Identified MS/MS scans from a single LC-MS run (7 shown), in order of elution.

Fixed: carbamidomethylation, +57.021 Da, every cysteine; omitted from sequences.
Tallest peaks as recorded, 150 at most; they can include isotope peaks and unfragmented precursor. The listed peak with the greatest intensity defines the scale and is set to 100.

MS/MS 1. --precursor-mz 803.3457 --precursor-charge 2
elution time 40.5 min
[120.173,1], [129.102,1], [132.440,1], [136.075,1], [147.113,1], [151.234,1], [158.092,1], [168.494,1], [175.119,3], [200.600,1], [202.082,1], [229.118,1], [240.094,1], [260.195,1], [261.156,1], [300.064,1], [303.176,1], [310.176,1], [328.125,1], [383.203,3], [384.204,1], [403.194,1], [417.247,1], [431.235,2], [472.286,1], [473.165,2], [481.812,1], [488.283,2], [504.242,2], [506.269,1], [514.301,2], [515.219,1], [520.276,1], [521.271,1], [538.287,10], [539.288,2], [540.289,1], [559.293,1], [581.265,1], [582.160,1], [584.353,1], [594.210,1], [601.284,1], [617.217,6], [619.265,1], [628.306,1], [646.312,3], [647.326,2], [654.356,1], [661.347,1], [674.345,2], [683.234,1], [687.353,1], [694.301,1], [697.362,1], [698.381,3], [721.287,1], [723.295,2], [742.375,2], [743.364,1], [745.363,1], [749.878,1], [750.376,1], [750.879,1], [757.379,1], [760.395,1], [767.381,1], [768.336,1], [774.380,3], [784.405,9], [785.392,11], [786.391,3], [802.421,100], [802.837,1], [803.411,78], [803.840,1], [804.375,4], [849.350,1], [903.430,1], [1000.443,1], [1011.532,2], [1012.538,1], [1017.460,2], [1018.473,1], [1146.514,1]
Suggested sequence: SNSGNENESQQQQR
Match confidence: almost certain, 99%
Not ruled out: nothing close
Modifications: none
Error: -0.4 ppm
Bonds covered: 10 of 13
Observed mass: 1604.677 Da
Order not shown by the fragments: S1-N2, S3-N5
Fragment matches: [(175.119, "y1"), (303.176, "y2"), (431.235, "y3"), (559.293, "y4"), (687.353, "y5"), (774.380, "y6"), (903.430, "y7"), (1017.460, "y8"), (1146.514, "y9"), (202.082, "b2"), (158.092, "y1-NH3"), (1000.443, "y8-NH3"), (694.301, "y12-NH3++"), (328.125, "b4-H2O")]

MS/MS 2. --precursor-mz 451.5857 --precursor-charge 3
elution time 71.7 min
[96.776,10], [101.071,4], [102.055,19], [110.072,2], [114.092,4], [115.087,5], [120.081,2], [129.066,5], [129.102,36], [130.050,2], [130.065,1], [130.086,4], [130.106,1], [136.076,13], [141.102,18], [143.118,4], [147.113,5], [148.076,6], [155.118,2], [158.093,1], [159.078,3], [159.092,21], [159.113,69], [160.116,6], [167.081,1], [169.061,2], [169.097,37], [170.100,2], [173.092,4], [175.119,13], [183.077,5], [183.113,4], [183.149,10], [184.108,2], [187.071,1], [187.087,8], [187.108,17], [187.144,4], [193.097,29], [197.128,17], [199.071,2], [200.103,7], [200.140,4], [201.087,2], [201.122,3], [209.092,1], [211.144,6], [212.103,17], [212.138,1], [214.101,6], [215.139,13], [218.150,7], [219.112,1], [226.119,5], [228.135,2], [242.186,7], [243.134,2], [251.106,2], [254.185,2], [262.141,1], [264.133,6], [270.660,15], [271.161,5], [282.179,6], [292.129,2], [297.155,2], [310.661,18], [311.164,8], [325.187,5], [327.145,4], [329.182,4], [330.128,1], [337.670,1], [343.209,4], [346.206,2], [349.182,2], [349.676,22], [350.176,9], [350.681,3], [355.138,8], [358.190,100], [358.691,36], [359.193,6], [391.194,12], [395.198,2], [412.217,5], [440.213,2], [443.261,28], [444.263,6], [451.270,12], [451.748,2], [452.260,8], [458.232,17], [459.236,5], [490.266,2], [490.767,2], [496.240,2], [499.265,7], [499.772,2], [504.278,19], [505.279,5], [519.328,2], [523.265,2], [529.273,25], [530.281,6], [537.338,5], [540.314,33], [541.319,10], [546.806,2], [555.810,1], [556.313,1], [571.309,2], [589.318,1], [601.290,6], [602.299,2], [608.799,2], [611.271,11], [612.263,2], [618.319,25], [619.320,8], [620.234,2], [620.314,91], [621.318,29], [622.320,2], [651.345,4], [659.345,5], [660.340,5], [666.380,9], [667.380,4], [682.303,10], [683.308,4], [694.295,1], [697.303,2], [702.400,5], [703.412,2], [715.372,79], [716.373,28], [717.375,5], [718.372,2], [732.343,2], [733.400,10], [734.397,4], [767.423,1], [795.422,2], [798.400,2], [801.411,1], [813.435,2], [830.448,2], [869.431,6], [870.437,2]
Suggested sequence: EILKAEEPPQAK
Match confidence: almost certain, 99%
Not ruled out: nothing close
Modifications: none
Error: +0.4 ppm
Bonds covered: 9 of 11
Observed mass: 1351.735 Da
Order not shown by the fragments: E1-I2
Fragment matches: [(147.113, "y1"), (218.150, "y2"), (346.206, "y3"), (443.261, "y4"), (540.314, "y5"), (270.660, "y5++"), (798.400, "y7"), (869.431, "y8"), (499.265, "y9++"), (555.810, "y10++"), (243.134, "b2"), (813.435, "b7"), (504.278, "b9++"), (129.102, "y1-H2O"), (130.086, "y1-NH3"), (200.140, "y2-H2O"), (201.122, "y2-NH3"), (329.182, "y3-NH3"), (651.345, "y6-H2O"), (490.266, "y9-H2O++"), (546.806, "y10-H2O++"), (537.338, "b5-H2O"), (666.380, "b6-H2O"), (795.422, "b7-H2O"), (102.055, "a1"), (215.139, "a2"), (101.071, "immonium Q"), (271.161, "y5++ iso1"), (444.263, "y4 iso1"), (490.767, "y9-H2O++ iso1"), (541.319, "y5 iso1"), (556.313, "y10++ iso1"), (667.380, "b6-H2O iso1"), (870.437, "y8 iso1")]

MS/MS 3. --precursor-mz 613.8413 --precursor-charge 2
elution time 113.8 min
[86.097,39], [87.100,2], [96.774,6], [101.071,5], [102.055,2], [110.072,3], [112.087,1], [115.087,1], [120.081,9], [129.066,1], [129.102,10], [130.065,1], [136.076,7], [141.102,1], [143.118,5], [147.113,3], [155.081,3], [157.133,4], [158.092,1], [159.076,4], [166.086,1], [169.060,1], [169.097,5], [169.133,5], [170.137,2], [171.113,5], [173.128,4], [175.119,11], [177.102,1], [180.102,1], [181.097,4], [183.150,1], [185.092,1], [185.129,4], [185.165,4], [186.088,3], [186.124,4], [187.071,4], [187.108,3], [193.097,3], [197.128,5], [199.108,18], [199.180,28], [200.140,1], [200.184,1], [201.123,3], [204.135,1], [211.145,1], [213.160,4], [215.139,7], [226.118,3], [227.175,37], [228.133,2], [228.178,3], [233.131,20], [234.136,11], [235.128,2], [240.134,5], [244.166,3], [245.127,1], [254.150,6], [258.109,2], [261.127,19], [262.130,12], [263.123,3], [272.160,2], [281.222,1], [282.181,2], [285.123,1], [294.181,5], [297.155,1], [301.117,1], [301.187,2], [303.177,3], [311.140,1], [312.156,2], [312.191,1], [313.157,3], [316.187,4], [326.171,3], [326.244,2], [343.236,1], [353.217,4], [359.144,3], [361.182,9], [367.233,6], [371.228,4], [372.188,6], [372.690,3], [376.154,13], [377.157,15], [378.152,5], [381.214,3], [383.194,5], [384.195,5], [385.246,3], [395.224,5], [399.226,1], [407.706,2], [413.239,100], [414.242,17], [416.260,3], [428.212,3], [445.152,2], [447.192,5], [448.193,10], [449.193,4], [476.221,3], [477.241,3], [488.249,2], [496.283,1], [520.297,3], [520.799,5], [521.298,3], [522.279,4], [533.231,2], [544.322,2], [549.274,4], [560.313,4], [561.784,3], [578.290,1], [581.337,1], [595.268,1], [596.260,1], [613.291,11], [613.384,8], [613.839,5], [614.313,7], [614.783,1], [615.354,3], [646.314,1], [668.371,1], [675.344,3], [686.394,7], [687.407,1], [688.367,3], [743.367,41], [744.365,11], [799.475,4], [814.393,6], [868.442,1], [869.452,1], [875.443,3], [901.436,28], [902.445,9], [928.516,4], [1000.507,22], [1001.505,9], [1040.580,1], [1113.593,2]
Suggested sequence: IGQEIAAQLQR
Match confidence: highly likely, 90%
Not ruled out: nothing close
Modifications: none
Error: -8.0 ppm
Bonds covered: 9 of 10
Observed mass: 1225.668 Da
Order not shown by the fragments: none
Fragment matches: [(175.119, "y1"), (303.177, "y2"), (416.260, "y3"), (544.322, "y4"), (686.394, "y6"), (799.475, "y7"), (928.516, "y8"), (1113.593, "y10"), (171.113, "b2"), (428.212, "b4"), (158.092, "y1-NH3"), (143.118, "a2"), (613.839, "p++"), (86.097, "immonium L/I"), (101.071, "immonium Q"), (102.055, "immonium E"), (112.087, "immonium R-NH3"), (87.100, "immonium L/I iso1")]

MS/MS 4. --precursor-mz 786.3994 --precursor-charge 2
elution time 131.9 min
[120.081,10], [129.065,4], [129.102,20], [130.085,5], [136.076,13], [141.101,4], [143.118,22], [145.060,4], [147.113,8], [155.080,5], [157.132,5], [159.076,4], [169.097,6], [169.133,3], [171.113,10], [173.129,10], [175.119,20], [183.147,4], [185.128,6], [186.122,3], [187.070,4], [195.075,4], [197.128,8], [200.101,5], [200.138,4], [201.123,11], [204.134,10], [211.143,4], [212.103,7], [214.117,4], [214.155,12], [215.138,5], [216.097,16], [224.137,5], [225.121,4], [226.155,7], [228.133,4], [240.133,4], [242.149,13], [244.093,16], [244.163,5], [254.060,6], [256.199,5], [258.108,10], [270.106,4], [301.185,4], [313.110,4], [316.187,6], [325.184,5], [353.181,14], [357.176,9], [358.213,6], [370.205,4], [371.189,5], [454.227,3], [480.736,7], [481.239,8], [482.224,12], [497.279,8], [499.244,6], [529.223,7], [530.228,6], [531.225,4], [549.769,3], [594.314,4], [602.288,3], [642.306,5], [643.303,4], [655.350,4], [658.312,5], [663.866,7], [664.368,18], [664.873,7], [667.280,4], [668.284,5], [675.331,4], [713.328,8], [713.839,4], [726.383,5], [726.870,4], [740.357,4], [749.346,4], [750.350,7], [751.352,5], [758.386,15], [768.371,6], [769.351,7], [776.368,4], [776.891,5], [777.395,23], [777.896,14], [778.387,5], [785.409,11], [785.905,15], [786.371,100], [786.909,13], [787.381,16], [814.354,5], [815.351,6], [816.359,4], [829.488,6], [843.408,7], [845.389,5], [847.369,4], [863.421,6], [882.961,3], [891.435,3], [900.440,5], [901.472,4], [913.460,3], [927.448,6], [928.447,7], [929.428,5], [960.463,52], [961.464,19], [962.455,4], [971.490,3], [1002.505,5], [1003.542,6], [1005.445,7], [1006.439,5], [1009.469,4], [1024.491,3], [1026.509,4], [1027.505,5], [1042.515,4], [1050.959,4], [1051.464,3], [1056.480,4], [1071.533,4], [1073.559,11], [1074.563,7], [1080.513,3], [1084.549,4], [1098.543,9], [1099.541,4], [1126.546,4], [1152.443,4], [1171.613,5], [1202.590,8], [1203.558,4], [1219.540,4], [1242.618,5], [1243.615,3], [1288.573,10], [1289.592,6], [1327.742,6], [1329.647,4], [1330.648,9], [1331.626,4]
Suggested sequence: QLQELPEEELTSR
Match confidence: almost certain, 99%
Not ruled out: nothing close
Modifications: none
Error: +0.2 ppm
Bonds covered: 6 of 12
Observed mass: 1570.784 Da
Order not shown by the fragments: Q1-L2, E7-S12
Fragment matches: [(175.119, "y1"), (863.421, "y7"), (960.463, "y8"), (480.736, "y8++"), (1073.559, "y9"), (1202.590, "y10"), (1330.648, "y11"), (242.149, "b2"), (370.205, "b3"), (499.244, "b4"), (845.389, "y7-H2O"), (224.137, "b2-H2O"), (225.121, "b2-NH3"), (353.181, "b3-NH3"), (481.239, "b4-H2O"), (482.224, "b4-NH3"), (214.155, "a2"), (777.395, "p-H2O++"), (777.896, "p-H2O++ iso1"), (961.464, "y8 iso1"), (1074.563, "y9 iso1")]

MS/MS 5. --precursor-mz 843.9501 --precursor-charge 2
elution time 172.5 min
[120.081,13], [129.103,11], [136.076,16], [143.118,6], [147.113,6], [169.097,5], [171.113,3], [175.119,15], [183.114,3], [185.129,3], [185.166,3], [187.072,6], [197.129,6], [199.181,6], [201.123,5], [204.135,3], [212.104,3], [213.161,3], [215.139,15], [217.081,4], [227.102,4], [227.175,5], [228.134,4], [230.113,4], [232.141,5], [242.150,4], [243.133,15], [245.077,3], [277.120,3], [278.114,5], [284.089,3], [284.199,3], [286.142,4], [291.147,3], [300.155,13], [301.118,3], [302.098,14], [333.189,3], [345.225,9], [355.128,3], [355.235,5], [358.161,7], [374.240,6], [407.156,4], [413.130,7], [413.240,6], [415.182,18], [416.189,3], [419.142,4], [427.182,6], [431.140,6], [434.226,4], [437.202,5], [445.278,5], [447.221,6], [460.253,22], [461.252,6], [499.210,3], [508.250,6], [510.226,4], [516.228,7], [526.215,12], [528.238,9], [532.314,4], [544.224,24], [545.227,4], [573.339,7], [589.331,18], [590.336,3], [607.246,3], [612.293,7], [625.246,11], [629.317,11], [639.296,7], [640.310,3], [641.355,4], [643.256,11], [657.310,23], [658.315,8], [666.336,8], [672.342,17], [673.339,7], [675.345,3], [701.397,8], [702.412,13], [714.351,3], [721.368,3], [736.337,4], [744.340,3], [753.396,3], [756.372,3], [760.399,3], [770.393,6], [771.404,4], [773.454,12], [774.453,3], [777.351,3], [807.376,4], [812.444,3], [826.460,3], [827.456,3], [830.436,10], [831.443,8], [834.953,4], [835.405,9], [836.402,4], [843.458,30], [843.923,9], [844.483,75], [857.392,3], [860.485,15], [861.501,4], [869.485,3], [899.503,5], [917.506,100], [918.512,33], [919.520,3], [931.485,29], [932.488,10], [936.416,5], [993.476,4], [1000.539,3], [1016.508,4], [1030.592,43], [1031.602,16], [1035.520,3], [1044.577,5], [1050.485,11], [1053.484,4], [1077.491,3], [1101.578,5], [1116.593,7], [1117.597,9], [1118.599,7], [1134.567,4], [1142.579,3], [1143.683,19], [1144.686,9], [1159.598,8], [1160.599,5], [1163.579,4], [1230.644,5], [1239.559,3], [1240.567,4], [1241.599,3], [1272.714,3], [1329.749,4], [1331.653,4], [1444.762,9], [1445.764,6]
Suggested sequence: IEDGELIGSALGSAGGLK
Match confidence: almost certain, 99%
Not ruled out: nothing close
Modifications: none
Error: +1.2 ppm
Bonds covered: 14 of 17
Observed mass: 1685.886 Da
Order not shown by the fragments: I1-E2, G15-L17
Fragment matches: [(147.113, "y1"), (374.240, "y4"), (445.278, "y5"), (532.314, "y6"), (589.331, "y7"), (702.412, "y8"), (773.454, "y9"), (860.485, "y10"), (917.506, "y11"), (1030.592, "y12"), (1143.683, "y13"), (1272.714, "y14"), (1329.749, "y15"), (1444.762, "y16"), (243.133, "b2"), (358.161, "b3"), (415.182, "b4"), (544.224, "b5"), (657.310, "b6"), (770.393, "b7"), (129.103, "y1-H2O"), (899.503, "y11-H2O"), (526.215, "b5-H2O"), (639.296, "b6-H2O"), (215.139, "a2"), (516.228, "a5"), (629.317, "a6"), (834.953, "p-H2O++"), (143.118, "int. IG-CO"), (171.113, "int. IG"), (185.129, "int. AL"), (187.072, "int. GE"), (199.181, "int. LI-CO"), (217.081, "int. ED-CO"), (227.175, "int. LI"), (228.134, "int. GGL"), (242.150, "int. ALG"), (245.077, "int. ED"), (284.089, "int. EDG-H2O"), (284.199, "int. LIG"), (300.155, "int. GEL"), (302.098, "int. EDG"), (413.240, "int. GELI"), (431.140, "int. EDGE"), (416.189, "b4 iso1"), (545.227, "b5 iso1"), (590.336, "y7 iso1"), (658.315, "b6 iso1"), (774.453, "y9 iso1"), (918.512, "y11 iso1"), (919.520, "y11 iso2"), (1031.602, "y12 iso1"), (1144.686, "y13 iso1"), (1445.764, "y16 iso1")]

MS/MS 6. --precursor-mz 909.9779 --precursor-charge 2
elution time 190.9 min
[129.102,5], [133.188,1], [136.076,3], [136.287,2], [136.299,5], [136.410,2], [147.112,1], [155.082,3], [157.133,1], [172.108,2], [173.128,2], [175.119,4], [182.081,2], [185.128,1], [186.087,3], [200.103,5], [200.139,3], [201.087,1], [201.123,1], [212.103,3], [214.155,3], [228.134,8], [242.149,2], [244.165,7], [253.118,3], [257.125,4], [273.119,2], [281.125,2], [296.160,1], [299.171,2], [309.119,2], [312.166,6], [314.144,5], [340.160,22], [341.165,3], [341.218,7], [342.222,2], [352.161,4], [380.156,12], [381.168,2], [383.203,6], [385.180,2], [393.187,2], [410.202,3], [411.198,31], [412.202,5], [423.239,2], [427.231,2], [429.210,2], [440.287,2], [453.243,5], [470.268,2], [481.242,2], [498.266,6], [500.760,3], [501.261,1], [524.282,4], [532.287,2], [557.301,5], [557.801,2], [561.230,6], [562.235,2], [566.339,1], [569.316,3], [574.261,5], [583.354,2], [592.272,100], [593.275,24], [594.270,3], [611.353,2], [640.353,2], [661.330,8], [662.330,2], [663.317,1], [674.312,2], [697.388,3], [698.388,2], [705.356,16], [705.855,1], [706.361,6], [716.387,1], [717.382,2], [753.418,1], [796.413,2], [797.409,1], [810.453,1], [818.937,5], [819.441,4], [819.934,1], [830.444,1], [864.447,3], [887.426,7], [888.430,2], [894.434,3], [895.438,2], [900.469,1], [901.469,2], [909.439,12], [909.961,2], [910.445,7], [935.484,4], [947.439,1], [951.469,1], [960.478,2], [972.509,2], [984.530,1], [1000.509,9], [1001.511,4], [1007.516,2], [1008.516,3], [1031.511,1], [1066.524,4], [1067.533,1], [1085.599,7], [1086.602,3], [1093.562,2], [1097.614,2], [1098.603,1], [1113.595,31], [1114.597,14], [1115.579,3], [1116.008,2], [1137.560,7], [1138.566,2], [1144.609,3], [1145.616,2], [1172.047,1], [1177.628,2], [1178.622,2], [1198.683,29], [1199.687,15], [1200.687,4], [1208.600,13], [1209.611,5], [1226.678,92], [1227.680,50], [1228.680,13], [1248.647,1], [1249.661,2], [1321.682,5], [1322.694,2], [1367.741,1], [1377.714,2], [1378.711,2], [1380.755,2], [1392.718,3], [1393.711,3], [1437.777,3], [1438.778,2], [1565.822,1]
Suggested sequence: IGGAQAIAAMAFGTESVPK
Match confidence: highly likely, 90%
Not ruled out: nothing close
Modifications: none
Error: +3.7 ppm
Bonds covered: 12 of 18
Observed mass: 1817.941 Da
Order not shown by the fragments: I1-G3, G13-V17
Fragment matches: [(147.112, "y1"), (244.165, "y2"), (717.382, "y7"), (864.447, "y8"), (935.484, "y9"), (1066.524, "y10"), (1137.560, "y11"), (1208.600, "y12"), (1321.682, "y13"), (1392.718, "y14"), (796.413, "y16++"), (228.134, "b3"), (299.171, "b4"), (427.231, "b5"), (498.266, "b6"), (611.353, "b7"), (129.102, "y1-H2O"), (410.202, "b5-NH3"), (481.242, "b6-NH3"), (200.139, "a3"), (583.354, "a7"), (901.469, "p-NH3++"), (1067.533, "y10 iso1"), (1138.566, "y11 iso1"), (1209.611, "y12 iso1"), (1322.694, "y13 iso1"), (1393.711, "y14 iso1")]

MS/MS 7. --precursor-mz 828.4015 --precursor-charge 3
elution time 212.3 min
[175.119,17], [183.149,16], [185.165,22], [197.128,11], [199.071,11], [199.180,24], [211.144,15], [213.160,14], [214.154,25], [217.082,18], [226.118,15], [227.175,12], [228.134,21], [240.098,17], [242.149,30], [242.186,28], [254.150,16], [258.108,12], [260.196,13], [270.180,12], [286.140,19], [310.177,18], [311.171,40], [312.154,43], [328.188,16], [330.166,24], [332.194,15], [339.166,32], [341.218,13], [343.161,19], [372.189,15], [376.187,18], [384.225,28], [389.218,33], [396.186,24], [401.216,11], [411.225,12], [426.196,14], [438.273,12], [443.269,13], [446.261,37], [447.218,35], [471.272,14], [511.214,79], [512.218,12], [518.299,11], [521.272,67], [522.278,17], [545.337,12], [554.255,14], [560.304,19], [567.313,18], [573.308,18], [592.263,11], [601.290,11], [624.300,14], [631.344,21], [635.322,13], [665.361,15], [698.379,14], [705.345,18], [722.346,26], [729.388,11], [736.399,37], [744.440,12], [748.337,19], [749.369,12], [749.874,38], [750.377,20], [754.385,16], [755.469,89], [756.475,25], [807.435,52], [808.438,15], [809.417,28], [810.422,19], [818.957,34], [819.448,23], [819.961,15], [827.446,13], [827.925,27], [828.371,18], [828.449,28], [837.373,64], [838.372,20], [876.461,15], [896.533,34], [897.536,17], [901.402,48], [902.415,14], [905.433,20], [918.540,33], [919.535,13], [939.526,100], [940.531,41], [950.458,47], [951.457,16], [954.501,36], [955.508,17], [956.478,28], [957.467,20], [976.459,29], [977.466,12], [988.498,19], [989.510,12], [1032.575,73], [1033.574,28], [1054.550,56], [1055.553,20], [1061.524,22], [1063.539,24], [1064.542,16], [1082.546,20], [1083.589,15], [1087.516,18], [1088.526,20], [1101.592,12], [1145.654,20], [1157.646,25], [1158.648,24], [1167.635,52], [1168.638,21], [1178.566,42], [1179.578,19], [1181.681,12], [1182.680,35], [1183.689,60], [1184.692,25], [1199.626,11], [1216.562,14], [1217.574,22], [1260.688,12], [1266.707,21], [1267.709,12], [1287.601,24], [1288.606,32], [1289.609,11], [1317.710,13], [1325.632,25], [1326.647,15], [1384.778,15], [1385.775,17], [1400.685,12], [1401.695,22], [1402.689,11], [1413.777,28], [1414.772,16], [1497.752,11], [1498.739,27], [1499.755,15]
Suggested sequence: LVDAFSDLDPAGAEQFAANAAVYK
Match confidence: highly likely, 90%
Not ruled out: nothing close
Modifications: none
Error: -7.6 ppm
Bonds covered: 10 of 23
Observed mass: 2482.183 Da
Order not shown by the fragments: L1-V2, A4-D7, L8-D9, P10-E14, N19-V22, Y23-K24
Fragment matches: [(310.177, "y2"), (665.361, "y6"), (736.399, "y7"), (807.435, "y8"), (954.501, "y9"), (1082.546, "y10"), (754.385, "y15++"), (213.160, "b2"), (328.188, "b3"), (748.337, "b7"), (976.459, "b9"), (185.165, "a2"), (808.438, "y8 iso1"), (955.508, "y9 iso1"), (977.466, "b9 iso1")]

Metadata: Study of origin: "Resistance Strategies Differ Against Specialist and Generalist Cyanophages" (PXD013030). The study examines how naturally resistant marine Synechococcus cyanobacteria resist infection by specialist and generalist cyanophages, and whether resistance acts outside the cell (blocking entry) or inside it (arrest during infection). Proteomics was run on cyanobacterial cultures infected with cyanophages, plus an uninfected culture. Sample details: organism: Synechococcus; treatment: cyanophage infection. The protease here was trypsin. Instrument: Q Exactive, HCD.